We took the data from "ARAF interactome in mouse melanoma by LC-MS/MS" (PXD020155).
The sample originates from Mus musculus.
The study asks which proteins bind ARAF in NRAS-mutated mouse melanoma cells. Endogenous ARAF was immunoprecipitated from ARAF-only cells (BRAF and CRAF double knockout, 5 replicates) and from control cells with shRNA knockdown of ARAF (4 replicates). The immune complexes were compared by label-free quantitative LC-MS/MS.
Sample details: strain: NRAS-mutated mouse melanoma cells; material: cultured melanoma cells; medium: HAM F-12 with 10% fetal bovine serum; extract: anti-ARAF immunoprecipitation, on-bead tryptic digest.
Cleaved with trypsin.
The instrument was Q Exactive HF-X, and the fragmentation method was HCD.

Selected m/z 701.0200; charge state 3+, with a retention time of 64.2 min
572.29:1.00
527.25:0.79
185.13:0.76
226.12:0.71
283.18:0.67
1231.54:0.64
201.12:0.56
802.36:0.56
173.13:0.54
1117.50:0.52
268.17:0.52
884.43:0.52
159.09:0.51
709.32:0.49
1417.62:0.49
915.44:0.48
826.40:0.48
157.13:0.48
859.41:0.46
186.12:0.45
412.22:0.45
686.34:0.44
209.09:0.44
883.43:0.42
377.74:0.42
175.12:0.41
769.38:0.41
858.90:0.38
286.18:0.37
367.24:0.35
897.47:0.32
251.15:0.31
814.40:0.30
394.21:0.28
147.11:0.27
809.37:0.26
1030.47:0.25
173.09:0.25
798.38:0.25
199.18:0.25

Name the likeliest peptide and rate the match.
LATVISVWNSDTQNPYHR
How sure: 99%
Competing matches: none

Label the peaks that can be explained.
y4 = 572.29, b2 = 185.13, y10 = 1231.54, internal-TV = 201.12, y13^2+ = 802.36, internal-TV-CO = 173.13, y9 = 1117.50, b3-H2O = 268.17, W immonium = 159.09, y11^2+ = 709.32, y11 = 1417.62, y7 = 915.44, a2 = 157.13, y14^2+ 13C = 859.41, y5 = 686.34, y1 = 175.12, y14^2+ = 858.90, b3 = 286.18, b4-H2O = 367.24, y6 = 814.40, y8 = 1030.47, internal-AT = 173.09